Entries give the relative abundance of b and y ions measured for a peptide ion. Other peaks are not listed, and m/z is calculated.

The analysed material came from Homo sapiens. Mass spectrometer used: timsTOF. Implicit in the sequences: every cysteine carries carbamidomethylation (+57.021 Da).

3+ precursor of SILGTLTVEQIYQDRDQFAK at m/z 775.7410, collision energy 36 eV
770.87 : 1000 (y12++)
1006.51 : 964 (y17++)
1054.54 : 833 (b18++)
314.21 : 696 (b3)
1063.05 : 674 (y18++)
870.93 : 652 (y14++)
1007.49 : 609 (y8)
978.00 : 573 (y16++)
927.47 : 565 (y15++)
820.41 : 536 (y13++)
585.36 : 471 (b6)
371.23 : 428 (b4)
608.30 : 420 (y5)
706.35 : 420 (y11++)
879.43 : 333 (y7)
686.41 : 326 (b7)
914.52 : 312 (b9)
493.28 : 94 (y4)
764.40 : 87 (y6)
1170.55 : 65 (y9)

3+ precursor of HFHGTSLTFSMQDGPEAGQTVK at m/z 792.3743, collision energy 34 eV
687.82 : 1000 (b12++)
798.37 : 983 (y15++)
390.69 : 935 (b7++)
443.74 : 935 (y9++)
829.44 : 828 (y8)
732.39 : 820 (y7)
334.15 : 705 (b6++)
558.27 : 680 (b10++)
246.18 : 656 (y2)
674.31 : 631 (y13++)
1115.01 : 606 (b21++)
745.33 : 590 (b13++)
532.31 : 558 (y5)
603.35 : 541 (y6)
881.43 : 541 (b8)
1129.55 : 541 (y11)
886.46 : 484 (y9)
1347.62 : 434 (y13)
773.84 : 377 (b14++)
780.38 : 303 (b7)
1246.57 : 287 (b11)
1001.49 : 74 (y10)

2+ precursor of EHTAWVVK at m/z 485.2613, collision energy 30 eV
439.19 : 1000 (b4)
602.37 : 766 (y5)
267.11 : 677 (b2)
703.41 : 500 (y6)
345.25 : 484 (y3)
531.33 : 427 (y4)
625.27 : 403 (b5)
724.34 : 363 (b6)
368.16 : 266 (b3)

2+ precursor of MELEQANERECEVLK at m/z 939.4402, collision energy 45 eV
260.20 : 1000 (y2)
648.34 : 849 (y5)
702.31 : 791 (b6)
933.48 : 721 (y7)
1519.62 : 616 (b12)
1247.60 : 419 (y10)
1230.54 : 116 (b10)
1375.66 : 116 (y11)

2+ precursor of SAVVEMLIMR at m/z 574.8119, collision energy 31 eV
891.48 : 1000 (y7)
792.41 : 917 (y6)
258.14 : 785 (b3)
663.37 : 633 (y5)
306.16 : 595 (y2)
357.21 : 519 (b4)
419.24 : 519 (y3)
843.46 : 437 (b8)
532.33 : 367 (y4)
486.26 : 196 (b5)
990.55 : 139 (y8)
730.38 : 76 (b7)

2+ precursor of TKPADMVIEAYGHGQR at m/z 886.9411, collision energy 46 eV
360.20 : 1000 (y3)
303.18 : 951 (y2)
985.50 : 951 (b9)
1129.57 : 866 (y10)
856.46 : 708 (b8)
554.28 : 585 (y5)
1260.62 : 500 (y11)
743.38 : 488 (b7)
1276.62 : 476 (b12)
1030.51 : 439 (y9)
717.34 : 415 (y6)
398.24 : 329 (b4)
1056.54 : 317 (b10)
788.38 : 281 (y7)
513.27 : 268 (b5)
917.42 : 244 (y8)
1375.64 : 110 (y12)

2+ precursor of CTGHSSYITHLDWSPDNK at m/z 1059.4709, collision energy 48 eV
473.24 : 1000 (y4)
746.35 : 973 (y6)
793.29 : 613 (b7)
1007.43 : 547 (b9)
1111.52 : 533 (y9)
861.37 : 507 (y7)
543.20 : 427 (b5)
1575.74 : 427 (y13)
1144.48 : 293 (b10)
560.27 : 267 (y5)
906.38 : 120 (b8)

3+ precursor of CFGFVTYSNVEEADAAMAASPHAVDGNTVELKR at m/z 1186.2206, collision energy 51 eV
1341.64 : 1000 (y26++)
1178.50 : 965 (b22++)
712.31 : 649 (b6)
365.13 : 623 (b3)
416.30 : 535 (y3)
916.52 : 500 (y8)
669.86 : 491 (y12++)
1304.56 : 368 (b11)
611.26 : 351 (b5)
875.38 : 237 (b7)
512.20 : 211 (b4)

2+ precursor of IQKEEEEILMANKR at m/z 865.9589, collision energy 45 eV
619.33 : 1000 (y5)
417.26 : 946 (y3)
370.24 : 802 (b3)
732.42 : 541 (y6)
1103.59 : 522 (y9)
488.29 : 504 (y4)
757.37 : 496 (b6)
845.50 : 487 (y7)
974.55 : 369 (y8)
499.29 : 270 (b4)
886.42 : 225 (b7)
1232.63 : 189 (y10)

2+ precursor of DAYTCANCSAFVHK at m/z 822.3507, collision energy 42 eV
530.31 : 1000 (y4)
962.45 : 682 (y8)
1033.49 : 625 (y9)
611.21 : 534 (b5)
1193.52 : 250 (y10)
688.38 : 216 (y6)